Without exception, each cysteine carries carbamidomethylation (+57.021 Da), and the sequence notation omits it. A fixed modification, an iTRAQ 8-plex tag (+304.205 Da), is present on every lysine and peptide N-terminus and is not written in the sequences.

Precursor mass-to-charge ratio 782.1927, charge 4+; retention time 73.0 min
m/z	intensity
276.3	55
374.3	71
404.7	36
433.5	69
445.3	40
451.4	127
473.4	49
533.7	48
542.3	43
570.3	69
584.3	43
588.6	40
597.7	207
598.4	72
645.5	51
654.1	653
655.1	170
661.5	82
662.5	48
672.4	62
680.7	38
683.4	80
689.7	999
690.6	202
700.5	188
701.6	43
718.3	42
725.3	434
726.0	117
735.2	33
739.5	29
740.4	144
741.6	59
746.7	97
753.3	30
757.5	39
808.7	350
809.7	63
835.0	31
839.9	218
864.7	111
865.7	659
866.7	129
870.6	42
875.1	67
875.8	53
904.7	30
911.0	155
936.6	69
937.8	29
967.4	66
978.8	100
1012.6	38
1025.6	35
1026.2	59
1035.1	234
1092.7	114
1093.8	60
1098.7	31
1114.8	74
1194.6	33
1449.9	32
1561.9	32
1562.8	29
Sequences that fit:
  QDIFQEQLAAIPEFVNLGPLFK (confidence 99%)
PTMs: only the fixed ones; Explained intensity: 62%; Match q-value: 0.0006; Protein match: Coatomer subunit gamma-2 (Copg2, D4ABY2); Protein positions: 607-628
Fragment annotation:
451.4 → y1
808.7 → y4
865.7 → y5
978.8 → y6
1092.7 → y7
839.9 → y12²⁺
875.1 → y13²⁺
911.0 → y14²⁺
967.4 → y15²⁺
661.5 → b3
936.6 → b5
597.7 → b7²⁺
654.1 → b8²⁺
689.7 → b9²⁺
725.3 → b10²⁺
1561.9 → b11
1449.9 → y10-H2O
809.7 → y4+i
866.7 → y5+i
1093.8 → y7+i
1562.8 → b11+i

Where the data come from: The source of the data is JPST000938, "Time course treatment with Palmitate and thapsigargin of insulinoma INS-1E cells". The sample comes from Rattus rattus. Conditions of this sample: material: INS-1E insulinoma cells; strain: INS-1E. Digestion enzyme: trypsin. Data were collected with CID fragmentation on LTQ Orbitrap Velos. MS2 resolution: low (0.5 m/z tolerance).